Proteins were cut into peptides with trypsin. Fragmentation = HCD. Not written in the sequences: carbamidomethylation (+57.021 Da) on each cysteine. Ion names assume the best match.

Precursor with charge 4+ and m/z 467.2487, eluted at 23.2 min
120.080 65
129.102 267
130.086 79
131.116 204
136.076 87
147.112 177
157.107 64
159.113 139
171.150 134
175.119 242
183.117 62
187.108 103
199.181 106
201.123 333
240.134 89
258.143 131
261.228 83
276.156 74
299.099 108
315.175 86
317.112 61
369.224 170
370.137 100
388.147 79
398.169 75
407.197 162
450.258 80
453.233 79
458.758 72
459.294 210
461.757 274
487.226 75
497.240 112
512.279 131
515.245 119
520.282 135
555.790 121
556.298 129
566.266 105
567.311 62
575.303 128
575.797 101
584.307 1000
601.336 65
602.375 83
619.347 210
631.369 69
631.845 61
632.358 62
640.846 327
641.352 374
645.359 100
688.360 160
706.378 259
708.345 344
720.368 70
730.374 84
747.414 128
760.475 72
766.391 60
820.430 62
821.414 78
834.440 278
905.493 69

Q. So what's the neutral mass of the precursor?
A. 1864.966 Da; that is (m/z − 1.00728) times 4.

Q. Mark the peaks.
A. 175.12 (y1 +R), 369.22 (y3 +PP), 461.76 (y7^2), 512.28 (y8^2 +T), 555.79 (y9^2 +S), 584.31 (y10^2 +G), 640.85 (y11^2 +L), 515.25 (b5), 157.11 (y1-18), 645.36 (y5-17), 453.23 (y7-17^2), 575.30 (y10-18^2), 575.80 (y10-17^2), 631.85 (y11-18^2), 497.24 (b5-18), 171.15 (a2), 240.13 (int(LGS-18)), 258.14 (int(LGS)), 299.10 (int(DNS-18)), 317.11 (int(DNS)), 388.15 (int(DNSA)), 136.08 (imm Y), 641.35 (y11^2 isotope)

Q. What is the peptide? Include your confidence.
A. VVDNSALGSTPYHRPPR
Confidence: very high, 99%

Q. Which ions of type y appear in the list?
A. y1, y3, y7, y8, y9, y10 and y11.

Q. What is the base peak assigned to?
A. You are looking at y10^2 at m/z 584.307, which corresponds to the last 10 residues (GSTPYHRPPR), charge 2+.

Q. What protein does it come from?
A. Large ribosomal subunit protein uL14m (Mrpl14, Q9D1I6), residues 40 to 56.